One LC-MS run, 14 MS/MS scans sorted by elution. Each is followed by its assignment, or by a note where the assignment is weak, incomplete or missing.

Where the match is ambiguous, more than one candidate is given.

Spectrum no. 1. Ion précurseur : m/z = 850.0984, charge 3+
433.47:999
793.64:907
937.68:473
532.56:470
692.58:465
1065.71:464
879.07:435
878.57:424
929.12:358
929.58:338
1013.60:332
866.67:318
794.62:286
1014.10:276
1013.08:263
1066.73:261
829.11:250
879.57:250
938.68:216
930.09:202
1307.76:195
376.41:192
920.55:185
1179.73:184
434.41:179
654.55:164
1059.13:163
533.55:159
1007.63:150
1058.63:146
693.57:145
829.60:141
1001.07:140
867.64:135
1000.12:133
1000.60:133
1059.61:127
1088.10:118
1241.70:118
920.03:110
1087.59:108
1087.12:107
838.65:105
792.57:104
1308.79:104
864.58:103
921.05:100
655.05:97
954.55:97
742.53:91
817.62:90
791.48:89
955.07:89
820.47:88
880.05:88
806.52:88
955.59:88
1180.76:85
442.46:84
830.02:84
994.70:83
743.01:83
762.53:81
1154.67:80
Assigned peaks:
- 376.41: y1 +K(+229.16)
- 433.47: y2 +G
- 532.56: y3 +V
- 692.58: y4 +C(+57.02)
- 793.64: y5 +T
- 1007.63: y7 +N(+0.98)V
- 1154.67: y8 +M(+15.99)
- 1241.70: y9 +S
- 742.53: y11++ +NQ
- 806.52: y13++ +GA
- 442.46: b2 +(+229.16)-VI
- 866.67: b5 +NFY
- 937.68: b6 +A
- 994.70: b7 +G
- 1065.71: b8 +A
- 1179.73: b9 +N
- 1307.76: b10 +Q
- 654.55: b10++
- 829.11: b13++ +SM(+15.99)N(+0.98)
- 878.57: b14++ +V
- 929.12: b15++ +T
- 1058.63: b17++ +C(+57.02)V
- 1087.12: b18++ +G
- 762.53: b12-H2O++
- 1000.12: b16-H2O++
- 838.65: a5
- 434.41: y2 13C
- 533.55: y3 13C
- 693.57: y4 13C
- 794.62: y5 13C
- 867.64: b5 13C
- 938.68: b6 13C
- 1066.73: b8 13C
- 1180.76: b9 13C
- 1308.79: b10 13C
Match: (+229.16)-VINFYAGANQSM(+15.99)N(+0.98)VTC(+57.02)VGK(+229.16), confident

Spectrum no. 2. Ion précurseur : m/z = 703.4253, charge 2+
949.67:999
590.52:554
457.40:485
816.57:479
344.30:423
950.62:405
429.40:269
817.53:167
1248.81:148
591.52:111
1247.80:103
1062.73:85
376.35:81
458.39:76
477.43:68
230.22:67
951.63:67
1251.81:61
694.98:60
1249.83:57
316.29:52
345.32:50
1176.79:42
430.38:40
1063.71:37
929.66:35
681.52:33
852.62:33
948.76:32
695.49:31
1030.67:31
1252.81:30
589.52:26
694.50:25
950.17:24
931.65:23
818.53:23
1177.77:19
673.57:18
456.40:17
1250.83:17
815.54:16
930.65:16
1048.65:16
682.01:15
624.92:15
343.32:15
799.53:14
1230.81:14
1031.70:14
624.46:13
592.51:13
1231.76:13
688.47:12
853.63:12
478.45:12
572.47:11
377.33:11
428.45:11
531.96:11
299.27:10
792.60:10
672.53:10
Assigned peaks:
- 376.35: y1 +K(+229.16)
- 477.43: y2 +T
- 590.52: y3 +L
- 852.62: y5 +FN(+0.98)
- 949.67: y6 +P
- 1062.73: y7 +I
- 344.30: b1 +(+229.16)-N
- 457.40: b2 +I
- 816.57: b5 +PFN(+0.98)
- 929.66: b6 +L
- 1030.67: b7 +T
- 931.65: y6-H2O
- 316.29: a1
- 429.40: a2
- 694.50: precursor-H2O++
- 377.33: y1 13C
- 458.39: b2 13C
- 478.45: y2 13C
- 591.52: y3 13C
- 817.53: b5 13C
- 853.63: y5 13C
- 930.65: b6 13C
- 1031.70: b7 13C
- 1063.71: y7 13C
Match: (+229.16)-NIPFN(+0.98)LTK(+229.16), confident

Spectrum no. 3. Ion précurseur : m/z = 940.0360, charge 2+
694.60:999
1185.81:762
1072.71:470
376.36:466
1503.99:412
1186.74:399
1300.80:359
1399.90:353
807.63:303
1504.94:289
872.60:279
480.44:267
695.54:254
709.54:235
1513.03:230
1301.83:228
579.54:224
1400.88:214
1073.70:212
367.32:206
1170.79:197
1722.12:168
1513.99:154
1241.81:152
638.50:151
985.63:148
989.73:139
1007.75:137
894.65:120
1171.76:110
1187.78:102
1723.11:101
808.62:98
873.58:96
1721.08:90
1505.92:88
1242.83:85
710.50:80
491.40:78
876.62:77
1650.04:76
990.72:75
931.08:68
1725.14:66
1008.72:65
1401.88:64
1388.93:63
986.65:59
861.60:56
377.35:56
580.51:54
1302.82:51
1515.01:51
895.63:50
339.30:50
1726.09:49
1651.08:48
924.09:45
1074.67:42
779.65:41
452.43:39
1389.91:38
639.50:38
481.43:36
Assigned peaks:
- 376.36: y1 +K(+229.16)
- 491.40: y2 +N(+0.98)
- 638.50: y3 +F
- 709.54: y4 +A
- 872.60: y5 +Y
- 985.63: y6 +L
- 1072.71: y7 +S
- 1185.81: y8 +I
- 1300.80: y9 +N(+0.98)
- 1399.90: y10 +V
- 1513.03: y11 +L
- 367.32: b1 +(+229.16)-H
- 480.44: b2 +L
- 579.54: b3 +V
- 694.60: b4 +N(+0.98)
- 807.63: b5 +I
- 894.65: b6 +S
- 1007.75: b7 +L
- 1170.79: b8 +Y
- 1241.81: b9 +A
- 1388.93: b10 +F
- 1503.99: b11 +N(+0.98)
- 876.62: b6-H2O
- 989.73: b7-H2O
- 339.30: a1
- 452.43: a2
- 779.65: a5
- 931.08: precursor-H2O++
- 377.35: y1 13C
- 481.43: b2 13C
- 580.51: b3 13C
- 639.50: y3 13C
- 695.54: b4 13C
- 710.50: y4 13C
- 808.62: b5 13C
- 873.58: y5 13C
- 895.63: b6 13C
- 986.65: y6 13C
- 1008.72: b7 13C
- 1073.70: y7 13C
- 1171.76: b8 13C
- 1186.74: y8 13C
- 1242.83: b9 13C
- 1301.83: y9 13C
- 1389.91: b10 13C
- 1400.88: y10 13C
- 1504.94: b11 13C
- 1513.99: y11 13C
Match: (+229.16)-HLVN(+0.98)ISLYAFN(+0.98)K(+229.16), confident

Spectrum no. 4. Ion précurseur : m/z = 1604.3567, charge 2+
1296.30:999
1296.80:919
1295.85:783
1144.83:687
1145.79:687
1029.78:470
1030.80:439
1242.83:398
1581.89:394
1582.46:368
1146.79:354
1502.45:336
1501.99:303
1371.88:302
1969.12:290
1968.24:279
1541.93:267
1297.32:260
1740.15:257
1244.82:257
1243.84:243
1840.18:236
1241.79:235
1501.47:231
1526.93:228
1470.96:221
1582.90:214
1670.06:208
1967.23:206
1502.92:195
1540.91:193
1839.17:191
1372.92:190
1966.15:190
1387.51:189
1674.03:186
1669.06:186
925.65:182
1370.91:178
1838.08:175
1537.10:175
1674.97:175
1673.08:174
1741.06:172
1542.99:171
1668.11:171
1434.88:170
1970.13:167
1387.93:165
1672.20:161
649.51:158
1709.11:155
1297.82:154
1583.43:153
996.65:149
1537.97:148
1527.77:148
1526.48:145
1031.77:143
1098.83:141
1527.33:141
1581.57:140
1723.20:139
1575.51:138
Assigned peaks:
- 649.51: y3 +LC(+57.02)K(+229.16)
- 925.65: y5 +YL
- 996.65: y6 +A
- 1241.79: y9 +GST
- 1370.91: y10 +E
- 1540.91: y12 +AV
- 1672.20: y13 +M
- 1029.78: b5
- 1144.83: b6 +N(+0.98)
- 1537.10: b9 +QTY
- 1668.11: b10 +M
- 1838.08: b12 +AV
- 1244.82: a7
- 1537.97: b9 13C
- 1669.06: b10 13C
- 1673.08: y13 13C
- 1839.17: b12 13C
Match: (+229.16)-ILTK(+229.16)DN(+0.98)QTYMAVEGSTAYLLC(+57.02)K(+229.16), leaning

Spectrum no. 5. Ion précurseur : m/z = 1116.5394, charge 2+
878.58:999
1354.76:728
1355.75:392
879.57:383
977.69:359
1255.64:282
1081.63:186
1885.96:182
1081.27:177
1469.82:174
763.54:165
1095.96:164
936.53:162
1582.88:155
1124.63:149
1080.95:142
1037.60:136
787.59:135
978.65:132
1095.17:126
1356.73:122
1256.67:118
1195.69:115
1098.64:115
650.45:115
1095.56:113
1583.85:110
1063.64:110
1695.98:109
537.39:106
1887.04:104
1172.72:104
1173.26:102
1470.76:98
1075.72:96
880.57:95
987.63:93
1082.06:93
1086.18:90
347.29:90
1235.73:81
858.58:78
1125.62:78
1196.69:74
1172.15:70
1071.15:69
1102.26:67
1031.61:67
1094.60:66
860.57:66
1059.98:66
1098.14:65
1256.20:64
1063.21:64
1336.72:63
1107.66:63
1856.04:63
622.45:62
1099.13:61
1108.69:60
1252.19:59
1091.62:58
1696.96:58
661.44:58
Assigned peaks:
- 347.29: y3 +ATR
- 879.57: y9
- 936.53: y10 +G
- 1037.60: y11 +T
- 1124.63: y12 +S
- 1255.64: y13 +M
- 1354.76: y14 +V
- 1469.82: y15 +D
- 1582.88: y16 +L
- 1695.98: y17 +I
- 1856.04: y18 +C(+57.02)
- 537.39: b2 +(+229.16)-FC(+57.02)
- 650.45: b3 +I
- 763.54: b4 +L
- 878.58: b5 +D
- 977.69: b6 +V
- 1108.69: b7 +M
- 1195.69: b8 +S
- 1885.96: b16
- 1336.72: y14-H2O
- 860.57: b5-H2O
- 1091.62: b7-NH3
- 622.45: a3
- 880.57: y9 13C
- 978.65: b6 13C
- 1125.62: y12 13C
- 1196.69: b8 13C
- 1355.75: y14 13C
- 1470.76: y15 13C
- 1583.85: y16 13C
- 1887.04: b16 13C
Match: (+229.16)-FC(+57.02)ILDVMSTGSSSVGN(+0.98)ATR, fairly confident

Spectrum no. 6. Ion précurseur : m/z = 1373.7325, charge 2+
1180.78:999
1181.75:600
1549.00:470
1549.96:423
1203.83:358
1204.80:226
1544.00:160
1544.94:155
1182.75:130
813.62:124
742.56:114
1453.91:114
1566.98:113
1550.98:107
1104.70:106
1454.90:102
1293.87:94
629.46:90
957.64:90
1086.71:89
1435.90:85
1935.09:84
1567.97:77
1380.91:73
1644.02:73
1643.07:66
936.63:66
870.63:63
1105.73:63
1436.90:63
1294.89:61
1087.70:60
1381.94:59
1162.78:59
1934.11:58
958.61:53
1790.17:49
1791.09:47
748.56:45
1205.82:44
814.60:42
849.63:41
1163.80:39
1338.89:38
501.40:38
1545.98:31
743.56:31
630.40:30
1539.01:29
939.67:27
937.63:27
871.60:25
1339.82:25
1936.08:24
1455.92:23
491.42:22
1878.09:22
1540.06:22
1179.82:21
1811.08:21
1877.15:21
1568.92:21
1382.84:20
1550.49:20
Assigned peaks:
- 491.42: y2 +N(+0.98)K(+229.16)
- 748.56: y5 +GTV
- 849.63: y6 +T
- 936.63: y7 +S
- 1180.78: y9 +PF
- 1293.87: y10 +I
- 1380.91: y11 +S
- 1544.00: y12 +Y
- 1643.07: y13 +V
- 1790.17: y14 +F
- 1877.15: y15 +S
- 1934.11: y16 +G
- 501.40: b3 +(+229.16)-AAE
- 629.46: b4 +Q
- 742.56: b5 +I
- 813.62: b6 +A
- 870.63: b7 +G
- 957.64: b8 +S
- 1104.70: b9 +F
- 1203.83: b10 +V
- 1453.91: b12 +YS
- 1566.98: b13 +I
- 1811.08: b15 +PF
- 1162.78: y9-H2O
- 939.67: b8-H2O
- 1086.71: b9-H2O
- 1435.90: b12-H2O
- 1549.00: b13-H2O
- 1338.89: a11
- 1539.01: a13
- 630.40: b4 13C
- 743.56: b5 13C
- 814.60: b6 13C
- 871.60: b7 13C
- 937.63: y7 13C
- 958.61: b8 13C
- 1105.73: b9 13C
- 1181.75: y9 13C
- 1204.80: b10 13C
- 1294.89: y10 13C
- 1381.94: y11 13C
- 1454.90: b12 13C
- 1544.94: y12 13C
- 1549.96: b13-H2O 13C
- 1567.97: b13 13C
- 1644.02: y13 13C
- 1791.09: y14 13C
- 1878.09: y15 13C
- 1935.09: y16 13C
Match: (+229.16)-AAEQIAGSFVYSIPFSTGTVN(+0.98)K(+229.16), fairly confident

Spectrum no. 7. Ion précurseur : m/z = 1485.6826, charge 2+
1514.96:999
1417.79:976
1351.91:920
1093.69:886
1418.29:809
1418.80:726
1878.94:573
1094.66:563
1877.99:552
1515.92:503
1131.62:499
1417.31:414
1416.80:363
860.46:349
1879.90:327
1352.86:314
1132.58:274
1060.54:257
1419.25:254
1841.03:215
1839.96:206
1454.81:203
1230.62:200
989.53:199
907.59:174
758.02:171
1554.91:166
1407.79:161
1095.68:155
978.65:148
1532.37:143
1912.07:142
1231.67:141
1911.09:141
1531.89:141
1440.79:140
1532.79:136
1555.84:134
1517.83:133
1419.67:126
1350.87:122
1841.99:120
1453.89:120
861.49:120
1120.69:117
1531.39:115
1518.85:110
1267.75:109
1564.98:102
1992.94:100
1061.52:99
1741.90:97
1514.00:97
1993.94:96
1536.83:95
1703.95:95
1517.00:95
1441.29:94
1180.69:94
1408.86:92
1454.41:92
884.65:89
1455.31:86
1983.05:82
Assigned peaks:
- 860.46: y9
- 989.53: y10 +E
- 1060.54: y11 +A
- 1131.62: y12 +A
- 1230.62: y13 +V
- 1416.80: y14 +W
- 1517.83: y15 +T
- 1703.95: y16 +W
- 1877.99: y18 +SS
- 1992.94: y19 +N(+0.98)
- 907.59: b6
- 978.65: b7 +A
- 1093.69: b8 +N(+0.98)
- 1180.69: b9 +S
- 1267.75: b10 +S
- 1453.89: b11 +W
- 1554.91: b12 +T
- 1839.96: b14 +WV
- 1911.09: b15 +A
- 1536.83: b12-H2O
- 861.49: y9 13C
- 1061.52: y11 13C
- 1094.66: b8 13C
- 1132.58: y12 13C
- 1231.67: y13 13C
- 1518.85: y15 13C
- 1555.84: b12 13C
- 1841.03: b14 13C
- 1878.94: y18 13C
- 1912.07: b15 13C
- 1993.94: y19 13C
Match: (+229.16)-LFC(+57.02)SGLAN(+0.98)SSWTWVAAEGAGC(+57.02)PEGGR, fairly confident

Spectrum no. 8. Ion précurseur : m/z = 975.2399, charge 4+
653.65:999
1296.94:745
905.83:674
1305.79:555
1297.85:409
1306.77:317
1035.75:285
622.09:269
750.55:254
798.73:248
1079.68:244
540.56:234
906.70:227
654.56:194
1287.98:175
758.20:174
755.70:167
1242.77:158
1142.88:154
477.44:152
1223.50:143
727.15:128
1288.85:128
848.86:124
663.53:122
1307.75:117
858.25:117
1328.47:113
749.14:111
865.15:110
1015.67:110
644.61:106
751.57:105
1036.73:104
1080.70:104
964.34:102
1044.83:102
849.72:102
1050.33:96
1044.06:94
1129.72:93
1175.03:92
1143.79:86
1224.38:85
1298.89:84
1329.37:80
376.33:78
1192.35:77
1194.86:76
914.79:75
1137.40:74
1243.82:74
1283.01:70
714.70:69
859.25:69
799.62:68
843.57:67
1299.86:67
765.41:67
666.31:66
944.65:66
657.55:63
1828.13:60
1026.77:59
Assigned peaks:
- 376.33: y1 +K(+229.16)
- 477.44: y2 +T
- 663.53: y3 +W
- 750.55: y4 +S
- 1079.68: y7 +PTM
- 1305.79: y9 +PE
- 653.65: y9++
- 727.15: y10++ +F
- 755.70: y11++ +G
- 1035.75: y16++
- 1142.88: y18++ +TL
- 1192.35: y19++ +V
- 1328.47: y22++ +GQS
- 657.55: b4
- 843.57: b6 +N(+0.98)A
- 944.65: b7 +T
- 1015.67: b8 +A
- 1129.72: b9 +N
- 1242.77: b10 +L
- 622.09: b10++
- 714.70: b12++ +GQ
- 758.20: b13++ +S
- 858.25: b15++ +VT
- 1828.13: b16 +L
- 914.79: b16++
- 964.34: b17++ +V
- 1044.06: b18++ +C(+57.02)
- 1137.40: b20++ +DA
- 1194.86: b21++ +D
- 1223.50: b22++ +G
- 1296.94: b23++ +F
- 1026.77: y16-H2O++
- 905.83: b16-H2O++
- 1287.98: b23-H2O++
- 751.57: y4 13C
- 1080.70: y7 13C
- 1243.82: b10 13C
- 1306.77: y9 13C
Match: (+229.16)-QSIVN(+0.98)ATANLGQSVTLVC(+57.02)DADGFPEPTMSWTK(+229.16) as its M+1 isotope, fairly confident

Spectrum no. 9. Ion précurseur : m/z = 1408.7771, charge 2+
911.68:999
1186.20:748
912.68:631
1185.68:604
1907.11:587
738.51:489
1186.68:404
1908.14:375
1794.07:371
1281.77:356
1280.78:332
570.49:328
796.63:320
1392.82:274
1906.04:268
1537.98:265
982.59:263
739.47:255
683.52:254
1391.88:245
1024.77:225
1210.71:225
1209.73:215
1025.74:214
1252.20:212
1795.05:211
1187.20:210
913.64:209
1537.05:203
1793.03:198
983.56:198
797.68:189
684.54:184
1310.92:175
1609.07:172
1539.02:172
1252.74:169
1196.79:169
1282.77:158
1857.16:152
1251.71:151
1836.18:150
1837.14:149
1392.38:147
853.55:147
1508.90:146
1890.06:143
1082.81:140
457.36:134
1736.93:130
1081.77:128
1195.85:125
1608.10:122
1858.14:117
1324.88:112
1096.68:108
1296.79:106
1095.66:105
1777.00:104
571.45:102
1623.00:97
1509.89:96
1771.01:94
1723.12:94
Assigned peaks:
- 738.51: y4
- 853.55: y5 +N(+0.98)
- 982.59: y6 +E
- 1095.66: y7 +I
- 1209.73: y8 +N
- 1280.78: y9 +A
- 1793.03: y14
- 1906.04: y15 +L
- 457.36: b2 +(+229.16)-NL
- 570.49: b3 +I
- 683.52: b4 +L
- 796.63: b5 +L
- 911.68: b6 +D
- 1024.77: b7 +L
- 1081.77: b8 +G
- 1195.85: b9 +N
- 1537.05: b12 +NNI
- 1608.10: b13 +A
- 571.45: b3 13C
- 739.47: y4 13C
- 797.68: b5 13C
- 912.68: b6 13C
- 983.56: y6 13C
Match: (+229.16)-NLILLDLGNNNIANIEN(+0.98)NTFK(+229.16), tentative; (+229.16)-NLILLDLGNNNIANIENN(+0.98)TFK(+229.16), doubtful
These differ only in where the modification sits.

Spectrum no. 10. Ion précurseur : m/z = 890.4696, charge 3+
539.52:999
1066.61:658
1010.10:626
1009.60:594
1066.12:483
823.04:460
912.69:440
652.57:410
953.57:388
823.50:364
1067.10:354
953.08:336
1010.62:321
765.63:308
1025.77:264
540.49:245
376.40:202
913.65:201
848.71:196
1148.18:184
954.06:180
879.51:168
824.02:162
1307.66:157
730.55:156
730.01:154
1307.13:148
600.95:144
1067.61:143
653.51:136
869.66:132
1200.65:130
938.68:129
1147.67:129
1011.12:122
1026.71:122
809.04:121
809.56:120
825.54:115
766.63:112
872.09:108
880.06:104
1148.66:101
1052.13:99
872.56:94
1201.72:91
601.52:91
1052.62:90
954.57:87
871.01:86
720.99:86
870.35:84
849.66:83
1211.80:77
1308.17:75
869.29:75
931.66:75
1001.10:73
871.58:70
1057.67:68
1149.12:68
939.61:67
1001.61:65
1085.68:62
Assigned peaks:
- 376.40: y1 +K(+229.16)
- 539.52: y2 +Y
- 652.57: y3 +I
- 765.63: y4 +L
- 912.69: y5 +M(+15.99)
- 1025.77: y6 +I
- 1211.80: y7 +W
- 825.54: b5
- 938.68: b6 +I
- 1085.68: b7 +F
- 1200.65: b8 +N(+0.98)
- 600.95: b8++
- 730.01: b11++ +GSN
- 823.04: b12++ +W
- 879.51: b13++ +I
- 953.08: b14++ +M(+15.99)
- 1009.60: b15++ +L
- 1066.12: b16++ +I
- 1147.67: b17++ +Y
- 720.99: b11-H2O++
- 540.49: y2 13C
- 653.51: y3 13C
- 766.63: y4 13C
- 913.65: y5 13C
- 939.61: b6 13C
- 1026.71: y6 13C
- 1201.72: b8 13C
Match: (+229.16)-IN(+0.98)ETHIFN(+0.98)GSNWIM(+15.99)LIYK(+229.16), fairly confident

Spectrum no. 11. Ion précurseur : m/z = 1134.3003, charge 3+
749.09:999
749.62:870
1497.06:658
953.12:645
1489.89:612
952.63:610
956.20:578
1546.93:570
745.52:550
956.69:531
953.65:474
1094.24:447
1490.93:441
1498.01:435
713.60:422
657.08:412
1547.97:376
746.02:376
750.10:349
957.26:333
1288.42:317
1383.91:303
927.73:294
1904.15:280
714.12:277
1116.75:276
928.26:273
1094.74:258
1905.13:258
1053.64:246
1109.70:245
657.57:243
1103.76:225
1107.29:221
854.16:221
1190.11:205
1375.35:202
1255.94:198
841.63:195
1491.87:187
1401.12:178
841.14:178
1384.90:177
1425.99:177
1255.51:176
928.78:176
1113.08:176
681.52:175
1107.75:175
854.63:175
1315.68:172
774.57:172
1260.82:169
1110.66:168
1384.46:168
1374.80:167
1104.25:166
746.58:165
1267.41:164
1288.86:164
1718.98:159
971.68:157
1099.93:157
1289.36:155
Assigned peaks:
- 1053.64: y7
- 1489.89: y11
- 745.52: y11++
- 1546.93: y12 +G
- 1904.15: y15 +PLF
- 952.63: y15++
- 657.08: b8++
- 1425.99: b9 +L
- 713.60: b9++
- 1497.06: b10 +A
- 749.09: b10++
- 854.16: b12++ +PL
- 927.73: b13++ +F
- 956.20: b14++ +G
- 1109.70: b17++ +PPL
- 1384.46: b22++
- 1374.80: y10-H2O
- 1375.35: b22-H2O++
- 1490.93: y11 13C
- 1498.01: b10 13C
- 1547.97: y12 13C
- 1905.13: y15 13C
Match: (+229.16)-K(+229.16)PLDDTLALAPLFGPPLESAFDEQK(+229.16) as its M+1 isotope, fairly confident

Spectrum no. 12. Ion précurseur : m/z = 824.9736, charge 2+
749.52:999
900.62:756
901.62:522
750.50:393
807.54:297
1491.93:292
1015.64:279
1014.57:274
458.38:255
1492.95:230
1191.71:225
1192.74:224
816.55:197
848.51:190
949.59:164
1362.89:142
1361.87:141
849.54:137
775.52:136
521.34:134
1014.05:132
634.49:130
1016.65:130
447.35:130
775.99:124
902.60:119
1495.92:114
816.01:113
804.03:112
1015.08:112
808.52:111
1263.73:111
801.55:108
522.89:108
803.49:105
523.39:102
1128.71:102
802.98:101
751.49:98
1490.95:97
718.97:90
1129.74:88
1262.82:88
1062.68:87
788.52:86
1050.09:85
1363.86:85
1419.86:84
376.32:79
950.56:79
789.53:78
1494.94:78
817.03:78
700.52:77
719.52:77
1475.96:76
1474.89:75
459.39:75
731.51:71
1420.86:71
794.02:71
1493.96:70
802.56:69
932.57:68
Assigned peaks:
- 458.38: y4
- 700.52: y6 +LE
- 801.55: y7 +T
- 900.62: y8 +V
- 1015.64: y9 +N(+0.98)
- 1128.71: y10 +L
- 1362.89: y12 +SF
- 521.34: b3 +(+229.16)-GSF
- 634.49: b4 +L
- 749.52: b5 +N(+0.98)
- 848.51: b6 +V
- 949.59: b7 +T
- 1062.68: b8 +L
- 1191.71: b9 +E
- 1262.82: b10 +A
- 1361.87: b11 +V
- 1474.89: b12 +L
- 731.51: b5-H2O
- 932.57: b7-NH3
- 816.01: precursor-H2O++
- 459.39: y4 13C
- 750.50: b5 13C
- 802.56: y7 13C
- 901.62: y8 13C
- 950.56: b7 13C
- 1016.65: y9 13C
- 1129.74: y10 13C
- 1363.86: y12 13C
- 1475.96: b12 13C
Match: (+229.16)-GSFLN(+0.98)VTLEAVLR, confident

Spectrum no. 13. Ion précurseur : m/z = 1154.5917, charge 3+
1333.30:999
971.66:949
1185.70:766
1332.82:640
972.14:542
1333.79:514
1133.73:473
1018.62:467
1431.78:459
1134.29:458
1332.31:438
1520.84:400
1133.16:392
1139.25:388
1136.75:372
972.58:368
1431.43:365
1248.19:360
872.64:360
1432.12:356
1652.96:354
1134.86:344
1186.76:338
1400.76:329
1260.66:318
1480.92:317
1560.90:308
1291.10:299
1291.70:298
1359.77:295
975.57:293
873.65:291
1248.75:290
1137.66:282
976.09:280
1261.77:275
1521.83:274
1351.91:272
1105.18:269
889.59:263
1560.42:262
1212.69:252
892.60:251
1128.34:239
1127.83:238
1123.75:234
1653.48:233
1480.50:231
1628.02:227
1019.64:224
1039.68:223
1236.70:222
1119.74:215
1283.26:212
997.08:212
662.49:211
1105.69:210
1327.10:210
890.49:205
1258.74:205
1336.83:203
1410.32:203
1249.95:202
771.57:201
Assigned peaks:
- 662.49: y4
- 1185.70: y8
- 1520.84: y11 +YGN(+0.98)
- 997.08: y13++ +K(+229.16)D
- 1105.18: y15++ +SE
- 1560.42: y23++
- 892.60: b6
- 1039.68: b7 +F
- 971.66: b13++
- 1139.25: b16++ +YGN(+0.98)
- 1400.76: b20++
- 1236.70: b9-NH3
- 1186.76: y8 13C
- 1521.83: y11 13C
Match: (+229.16)-ISTLTFFN(+0.98)VSEK(+229.16)DYGN(+0.98)YTC(+57.02)VATNK(+229.16), tentative

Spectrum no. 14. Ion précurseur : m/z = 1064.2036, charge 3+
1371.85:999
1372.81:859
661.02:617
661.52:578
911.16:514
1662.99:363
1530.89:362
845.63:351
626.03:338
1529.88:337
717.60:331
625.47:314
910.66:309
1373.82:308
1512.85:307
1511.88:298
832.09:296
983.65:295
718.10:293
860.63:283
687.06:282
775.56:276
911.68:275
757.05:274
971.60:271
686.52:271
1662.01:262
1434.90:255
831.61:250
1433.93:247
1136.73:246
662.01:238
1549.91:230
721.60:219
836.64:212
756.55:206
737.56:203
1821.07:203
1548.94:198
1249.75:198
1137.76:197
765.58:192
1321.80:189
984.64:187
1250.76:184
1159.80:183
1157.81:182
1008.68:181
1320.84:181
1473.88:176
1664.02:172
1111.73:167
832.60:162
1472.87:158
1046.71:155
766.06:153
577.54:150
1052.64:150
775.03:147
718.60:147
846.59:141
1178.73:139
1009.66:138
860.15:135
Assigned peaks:
- 577.54: y4
- 721.60: y6 +GS
- 836.64: y7 +N(+0.98)
- 983.65: y8 +F
- 1111.73: y9 +Q
- 1371.85: y11 +PY
- 686.52: y11++
- 1472.87: y12 +T
- 1529.88: y13 +G
- 765.58: y13++
- 971.60: y17++
- 845.63: b5
- 1008.68: b6 +Y
- 1136.73: b7 +Q
- 1249.75: b8 +L
- 625.47: b8++
- 1320.84: b9 +A
- 661.02: b9++
- 1433.93: b10 +L
- 717.60: b10++
- 1548.94: b11 +D
- 1662.01: b12 +I
- 831.61: b12++
- 860.15: b13++ +G
- 910.66: b14++ +T
- 1530.89: b11-H2O
- 846.59: b5 13C
- 984.64: y8 13C
- 1009.66: b6 13C
- 1137.76: b7 13C
- 1250.76: b8 13C
- 1372.81: y11 13C
- 1434.90: b10 13C
- 1473.88: y12 13C
- 1549.91: b11 13C
Match: (+229.16)-NN(+0.98)SWLYQLALDIGTPYQFN(+0.98)GSGSGK(+229.16), leaning; (+229.16)-N(+0.98)NSWLYQLALDIGTPYQFN(+0.98)GSGSGK(+229.16), doubtful
These differ only in where the modification sits.

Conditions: The sample originates from Mus musculus. The study asks whether the schizophrenia-associated A391T variant of the manganese transporter SLC39A8 changes protein N-glycosylation in the brain, using homozygous knock-in mice compared with wild type. Cortex N-glycopeptides from several mice were enriched, TMT-labelled, pooled and fractionated by high-pH reversed phase. These runs are fractions of one multiplexed pool. Recorded for this sample: material: cerebral cortex; time: adult; extract: N-glycopeptides (HILIC and multi-lectin enrichment, PNGase F deglycosylated); fraction: 13. Peptides were generated by digestion with trypsin. Tandem mass spectra were obtained on Orbitrap Fusion Lumos by means of CID fragmentation. Fragments were measured at unit resolution, so match them within 0.5 m/z.